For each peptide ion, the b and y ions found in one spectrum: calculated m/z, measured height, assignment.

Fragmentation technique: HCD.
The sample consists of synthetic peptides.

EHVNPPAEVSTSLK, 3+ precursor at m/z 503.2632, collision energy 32
147.113  150 <y1>
240.614  20 <b4^2+>
260.197  100 <y2>
267.109  220 <b2>
289.140  100 <b5^2+>
337.666  120 <b6^2+>
347.229  150 <y3>
366.177  170 <b3>
373.185  40 <b7^2+>
437.706  30 <b8^2+>
448.277  170 <y4>
466.258  80 <y9^2+>
480.220  1000 <b4>
514.785  170 <y10^2+>
535.309  700 <y5>
577.273  530 <b5>
634.377  460 <y6>
745.363  230 <b7>
763.420  420 <y7>
834.457  430 <y8>
874.405  210 <b8>
931.509  200 <y9>

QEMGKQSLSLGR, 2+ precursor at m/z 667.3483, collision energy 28
175.119  80 <y1>
232.140  160 <y2>
258.108  440 <b2>
345.224  100 <y3>
389.149  160 <b3>
432.257  400 <y4>
444.767  130 <y8^2+>
473.277  250 <y9^2+>
538.798  850 <y10^2+>
545.341  210 <y5>
574.265  50 <b5>
603.319  220 <y11^2+>
632.373  760 <y6>
760.431  1000 <y7>
888.526  170 <y8>
902.440  40 <b8>
945.548  590 <y9>
1076.588  630 <y10>

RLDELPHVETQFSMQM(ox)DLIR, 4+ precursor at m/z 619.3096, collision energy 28
175.119  186 <y1>
270.192  21 <b2>
288.203  134 <y2>
332.178  21 <y5^2+>
385.219  21 <b3>
396.208  124 <y6^2+>
397.544  10 <b10^3+>
401.287  134 <y3>
431.233  237 <b7^2+>
461.728  155 <y7^2+>
480.767  113 <b8^2+>
505.244  21 <y8^2+>
514.262  72 <b4>
516.314  351 <y4>
518.263  134 <b13^3+>
545.288  299 <b9^2+>
578.778  21 <y9^2+>
595.812  340 <b10^2+>
627.346  206 <b5>
659.841  1000 <b11^2+>
663.349  495 <y5>
733.375  557 <b12^2+>
776.891  495 <b13^2+>
791.408  619 <y6>
842.412  93 <b14^2+>
861.458  93 <b7>
906.441  72 <b15^2+>
922.448  258 <y7>
924.443  31 <y15^2+>
960.526  72 <b8>
1009.481  124 <y8>
1089.569  41 <b9>

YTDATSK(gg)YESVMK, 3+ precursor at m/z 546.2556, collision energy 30
147.113  420 <y1>
265.118  370 <b2>
278.153  440 <y2>
377.222  90 <y3>
378.683  30 <y6^2+>
380.145  170 <b3>
451.182  90 <b4>
464.254  460 <y4>
499.752  170 <y7^2+>
522.735  160 <b8^2+>
543.268  240 <y8^2+>
552.230  40 <b5>
593.296  510 <y5>
593.792  270 <y9^2+>
629.311  170 <y10^2+>
686.824  190 <y11^2+>
737.348  310 <y12^2+>
756.360  1000 <y6>
881.400  30 <b7>
998.498  190 <y7>
1085.530  320 <y8>
1186.577  120 <y9>

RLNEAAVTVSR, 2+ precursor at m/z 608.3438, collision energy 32
175.119  1000 <y1>
262.151  120 <y2>
270.192  70 <b2>
292.661  30 <b5^2+>
328.180  70 <b6^2+>
361.219  70 <y3>
377.714  60 <b7^2+>
384.235  60 <b3>
428.238  180 <b8^2+>
462.267  100 <y4>
513.278  350 <b4>
521.288  30 <b10^2+>
561.336  100 <y5>
584.315  150 <b5>
632.373  160 <y6>
655.352  340 <b6>
703.410  450 <y7>
754.421  390 <b7>
832.452  120 <y8>
855.468  310 <b8>
946.495  250 <y9>
954.537  220 <b9>
1041.569  270 <b10>
1059.579  400 <y10>

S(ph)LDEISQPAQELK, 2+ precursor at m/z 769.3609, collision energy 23
147.113  60 <y1>
260.197  60 <y2>
281.090  60 <b2>
389.239  90 <y3>
396.117  80 <b3>
507.285  10 <y9^2+>
517.298  50 <y4>
525.159  310 <b4>
571.806  10 <y10^2+>
588.335  20 <y5>
629.320  30 <y11^2+>
638.243  220 <b5>
685.388  920 <y6>
725.275  40 <b6>
813.446  170 <y7>
853.334  60 <b7>
900.479  1000 <y8>
1013.563  280 <y9>
1021.424  10 <b9>
1142.605  130 <y10>
1149.482  10 <b10>
1257.632  80 <y11>
1278.525  10 <b11>
1391.609  20 <b12>

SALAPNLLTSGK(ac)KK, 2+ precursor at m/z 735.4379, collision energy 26
147.113  40 <y1>
159.076  50 <b2>
272.160  490 <b3>
343.198  200 <b4>
502.335  20 <y4>
564.343  950 <y10^2+>
589.367  50 <y5>
599.861  420 <y11^2+>
656.403  170 <y12^2+>
667.377  20 <b7>
690.414  130 <y6>
691.922  20 <y13^2+>
803.499  130 <y7>
916.583  50 <y8>
1030.625  50 <y9>
1127.678  1000 <y10>
1198.715  120 <y11>
1311.799  20 <y12>

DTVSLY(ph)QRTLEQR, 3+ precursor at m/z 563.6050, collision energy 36
175.119  90 <y1>
217.082  140 <b2>
303.178  210 <y2>
401.730  30 <y6^2+>
432.220  30 <y3>
465.759  60 <y7^2+>
545.304  30 <y4>
587.274  200 <y8^2+>
643.816  220 <y9^2+>
646.352  60 <y5>
687.332  1000 <y10^2+>
736.867  310 <y11^2+>

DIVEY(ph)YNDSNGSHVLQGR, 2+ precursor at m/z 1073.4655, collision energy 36
175.119  100 <y1>
229.118  1000 <b2>
232.140  230 <y2>
328.187  290 <b3>
360.199  340 <y3>
457.229  90 <b4>
473.283  520 <y4>
572.352  290 <y5>
709.410  250 <y6>
853.464  190 <y8>
967.507  100 <y9>
1054.539  520 <y10>
1169.566  220 <y11>
1283.609  300 <y12>
1446.672  210 <y13>

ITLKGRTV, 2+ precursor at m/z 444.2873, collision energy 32
118.086  20 <y1>
215.139  300 <b2>
219.134  20 <y2>
280.679  200 <y5^2+>
335.224  10 <b6^2+>
337.221  300 <y6^2+>
375.235  20 <y3>
385.748  40 <b7^2+>
387.745  730 <y7^2+>
432.257  690 <y4>
560.352  1000 <y5>
673.436  860 <y6>
774.483  430 <y7>

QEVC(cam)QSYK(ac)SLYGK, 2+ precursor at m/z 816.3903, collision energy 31
147.113  180 <y1>
204.134  810 <y2>
258.108  800 <b2>
357.177  460 <b3>
367.198  980 <y3>
480.282  310 <y4>
517.208  90 <b4>
533.237  10 <b8^2+>
567.314  790 <y5>
638.306  130 <y10^2+>
645.266  20 <b5>
732.298  10 <b6>
737.419  510 <y6>
895.361  40 <b7>
900.483  460 <y7>
987.515  1000 <y8>
1115.573  420 <y9>
1275.604  760 <y10>
1374.672  390 <y11>
1485.668  20 <b12>
1503.715  60 <y12>

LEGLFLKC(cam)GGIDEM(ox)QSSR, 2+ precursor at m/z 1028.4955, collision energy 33
175.119  141 <y1>
243.134  256 <b2>
262.151  90 <y2>
300.155  1000 <b3>
349.183  128 <y3>
413.239  346 <b4>
477.242  128 <y4>
560.308  487 <b5>
624.277  128 <y5>
673.392  231 <b6>
692.303  333 <y12^2+>
748.845  154 <y13^2+>
753.320  333 <y6>
790.378  205 <b14^2+>
801.487  115 <b7>
822.379  218 <y14^2+>
868.346  205 <y7>
878.921  90 <y15^2+>
907.432  372 <y16^2+>
961.518  205 <b8>
971.953  64 <y17^2+>
981.431  38 <y8>
1018.539  38 <b9>
1038.452  154 <y9>
1095.474  577 <y10>
1188.645  38 <b11>
1255.504  872 <y11>
1303.672  141 <b12>
1383.599  372 <y12>
1432.714  295 <b13>
1496.683  179 <y13>
1579.750  103 <b14>
1643.752  38 <y14>

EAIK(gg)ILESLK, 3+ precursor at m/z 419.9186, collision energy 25
147.113  130 <y1>
201.087  60 <b2>
260.197  70 <y2>
278.658  40 <b4^2+>
295.181  130 <y5^2+>
347.229  270 <y3>
351.723  50 <y6^2+>
472.792  190 <y7^2+>
476.271  780 <y4>
529.334  110 <y8^2+>
556.309  40 <b4>
589.356  1000 <y5>
669.393  30 <b5>
702.440  300 <y6>

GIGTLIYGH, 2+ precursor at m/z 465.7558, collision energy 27
156.077  210 <y1>
171.113  300 <b2>
213.098  220 <y2>
228.134  70 <b3>
301.668  30 <y5^2+>
329.182  90 <b4>
376.162  410 <y3>
442.266  30 <b5>
489.246  360 <y4>
602.330  280 <y5>
703.377  100 <y6>
760.399  1000 <y7>